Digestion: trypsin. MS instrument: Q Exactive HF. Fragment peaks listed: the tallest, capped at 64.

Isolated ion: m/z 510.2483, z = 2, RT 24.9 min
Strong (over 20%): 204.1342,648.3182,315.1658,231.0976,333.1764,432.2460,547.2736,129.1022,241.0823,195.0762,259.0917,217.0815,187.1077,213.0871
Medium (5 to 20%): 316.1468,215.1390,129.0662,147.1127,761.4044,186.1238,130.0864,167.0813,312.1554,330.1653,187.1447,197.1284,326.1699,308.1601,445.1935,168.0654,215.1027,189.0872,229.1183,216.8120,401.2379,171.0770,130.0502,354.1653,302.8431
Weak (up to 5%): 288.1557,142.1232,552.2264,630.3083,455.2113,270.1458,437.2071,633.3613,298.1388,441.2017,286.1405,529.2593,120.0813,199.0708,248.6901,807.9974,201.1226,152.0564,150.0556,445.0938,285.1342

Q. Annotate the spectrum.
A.
y1 +K 147.1127
y2 +G 204.1342
y3 +E 333.1764
y4 +V 432.2460
y5 +D 547.2736
y6 +T 648.3182
y7 +I 761.4044
b2 +EE 259.0917
y1-H2O 129.1022
y1-NH3 130.0864
y2-H2O 186.1238
y2-NH3 187.1077
y3-H2O 315.1658
y3-NH3 316.1468
y5-H2O 529.2593
y6-H2O 630.3083
b2-H2O 241.0823
b3-H2O 354.1653
b4-H2O 455.2113
a2 231.0976
int. IT-CO 187.1447
int. TD-CO 189.0872
int. IT-H2O 197.1284
int. TD-H2O 199.0708
int. VE-CO 201.1226
int. DV 215.1027
int. IT 215.1390
int. TD 217.0815
int. VE 229.1183
int. VEG 286.1405
int. ITD-H2O 312.1554
int. ITD 330.1653
int. TDVE 445.1935

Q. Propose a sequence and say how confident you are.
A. EEITDVEGK - high

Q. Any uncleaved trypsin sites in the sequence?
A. Zero.

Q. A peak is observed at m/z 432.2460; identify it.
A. Peak m/z 432.2460 -> y4: the last 4 residues (VEGK), charge 1+.

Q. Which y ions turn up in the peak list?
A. y1, y2, y3, y4, y5, y6 and y7.